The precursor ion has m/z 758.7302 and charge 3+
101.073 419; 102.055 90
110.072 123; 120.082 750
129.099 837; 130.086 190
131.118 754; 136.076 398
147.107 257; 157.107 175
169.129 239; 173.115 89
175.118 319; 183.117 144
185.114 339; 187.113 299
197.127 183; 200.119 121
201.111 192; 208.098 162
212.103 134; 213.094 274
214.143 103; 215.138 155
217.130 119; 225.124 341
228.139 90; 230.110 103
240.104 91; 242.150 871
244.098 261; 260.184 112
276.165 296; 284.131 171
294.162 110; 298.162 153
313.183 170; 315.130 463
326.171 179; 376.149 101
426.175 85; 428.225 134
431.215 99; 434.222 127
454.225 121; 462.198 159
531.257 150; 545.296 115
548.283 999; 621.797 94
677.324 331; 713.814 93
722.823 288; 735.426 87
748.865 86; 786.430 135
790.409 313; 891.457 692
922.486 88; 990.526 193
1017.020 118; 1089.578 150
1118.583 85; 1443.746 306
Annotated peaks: y1 +R at 175.12 | y4 +PFE at 548.28 | y5 +E at 677.32 | y6 +L at 790.41 | y7 +T at 891.46 | y8 +V at 990.53 | y9 +Q at 1118.58 | y12 +PVE at 1443.75 | y13^2+ +K at 786.43 | y17^2+ at 1017.02 | b2 +LQ at 242.15 | b3 +A at 313.18 | y1-18 at 157.11 | y4-17 at 531.26 | b2-17 at 225.12 | int(QAD) at 315.13 | int(PVE) at 326.17 | int(ADQF) at 462.20 | imm(E) at 102.06 | imm(F) at 120.08
Proposed peptide: LQADQFKPVEQVTLEPFER
Reliability: 99%
Modifications: none; Precursor error: -0.2 ppm; Matched intensity: 44%; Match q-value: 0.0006; Neutral mass: 2273.169 Da

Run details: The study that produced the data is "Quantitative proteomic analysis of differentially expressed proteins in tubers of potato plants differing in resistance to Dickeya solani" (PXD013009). The sample under study is from Solanum tuberosum. The protease here was trypsin. Instrument for these spectra: Q Exactive.